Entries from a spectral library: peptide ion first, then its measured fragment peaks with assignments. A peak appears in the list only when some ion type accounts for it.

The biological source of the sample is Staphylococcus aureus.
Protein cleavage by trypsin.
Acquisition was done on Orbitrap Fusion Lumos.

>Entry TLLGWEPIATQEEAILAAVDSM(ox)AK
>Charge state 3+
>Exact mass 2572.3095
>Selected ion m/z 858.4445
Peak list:
147.11: 0.060 y1
159.09: 0.066 immonium W
187.14: 0.175 a2
215.14: 0.332 b2
286.14: 0.097 int. AVD
328.22: 0.076 b3
388.22: 0.143 y4-CH4SO
452.22: 0.258 y4
503.25: 0.152 y5-CH4SO
553.31: 0.081 y11 2+
567.25: 0.260 y5
571.33: 0.187 b5
602.32: 0.237 y6-CH4SO
640.33: 0.097 int. PIATQE
666.32: 0.334 y6
673.36: 0.394 y7-CH4SO
682.36: 0.233 b6-H2O
700.37: 0.356 b6
737.36: 0.753 y7
744.39: 0.469 y8-CH4SO
808.39: 1.000 y8
910.51: 0.221 b8
921.48: 0.751 y9
970.56: 0.068 y10-CH4SO
981.56: 0.325 b9
1034.56: 0.147 y10
1082.58: 0.158 b10
1105.59: 0.148 y11
1210.65: 0.059 b11
1234.63: 0.106 y12
1339.71: 0.106 b12
1363.67: 0.078 y13
1539.77: 0.107 b14
Reliability: firm